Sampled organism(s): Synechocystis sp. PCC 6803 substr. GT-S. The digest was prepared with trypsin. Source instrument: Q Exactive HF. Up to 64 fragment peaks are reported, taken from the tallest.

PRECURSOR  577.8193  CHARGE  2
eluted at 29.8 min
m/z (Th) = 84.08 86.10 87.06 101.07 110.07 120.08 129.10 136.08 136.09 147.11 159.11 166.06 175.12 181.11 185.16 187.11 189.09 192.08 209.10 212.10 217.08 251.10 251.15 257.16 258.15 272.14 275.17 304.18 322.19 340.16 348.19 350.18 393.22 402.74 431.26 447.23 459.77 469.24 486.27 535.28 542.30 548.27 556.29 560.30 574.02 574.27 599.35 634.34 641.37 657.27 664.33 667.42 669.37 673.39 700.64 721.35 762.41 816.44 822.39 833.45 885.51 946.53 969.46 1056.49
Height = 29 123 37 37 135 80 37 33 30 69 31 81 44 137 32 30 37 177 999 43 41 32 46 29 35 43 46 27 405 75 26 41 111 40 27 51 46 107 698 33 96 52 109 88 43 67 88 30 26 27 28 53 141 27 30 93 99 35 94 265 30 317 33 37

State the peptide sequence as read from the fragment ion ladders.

For precursor m/z 577.8193 and charge 2+: neutral mass 1153.624 Da.

y series, read from the C-terminus, beginning at water plus a proton (19.018):
y1 147.11: +128.09 = K
y2 275.17: +128.06 = Q
y4 486.27: +211.10 = a gap (could be N + P, in either order)
y5 599.35: +113.08 = L/I
y6 762.41: +163.06 = Y
y7 833.45: +71.04 = A
y8 946.53: +113.08 = L/I
Final y -> MH+: 208.10 = a gap (could be A + H, in either order)

Starting from a proton (1.007), the b series reads from the N-terminus:
b2 209.10: +208.09 = a gap (could be A + H, in either order)
b3 322.19: +113.09 = L/I
b4 393.22: +71.03 = A
b5 556.29: +163.07 = Y
b6 669.37: +113.08 = L/I

Together the steps give <208.09>LAYL<211.10>QK, with each open stretch written as its mass. L is written for L/I.

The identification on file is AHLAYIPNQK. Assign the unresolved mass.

Gap 208.09 -> AH (208.096)
Gap 211.10 -> PN (211.096)
The whole peptide comes to 1153.624 Da, against 1153.624 measured.

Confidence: confident
Labelled peaks: 209.10: b2 | 486.27: y4 | 322.19: b3 | 946.53: y8 | 833.45: y7 | 669.37: b6 | 181.11: a2 | 110.07: imm(H) | 86.10: imm(L/I) | 393.22: b4 | 556.29: b5 | 469.24: y4-NH3 | 762.41: y6 | 542.30: y9²⁺ | 599.35: y5 | 340.16: int(PNQ) | 147.11: y1 | 251.15: int(HL) | 275.17: y2 | 212.10: int(PN) | 129.10: y1-H2O | 87.06: imm(N) | 101.07: imm(Q) | 258.15: y2-NH3 | 136.08: imm(Y) | 84.08: imm(K-NH3) | 257.16: y2-H2O | 304.18: b3-H2O | 641.37: a6 | 348.19: int(LAY)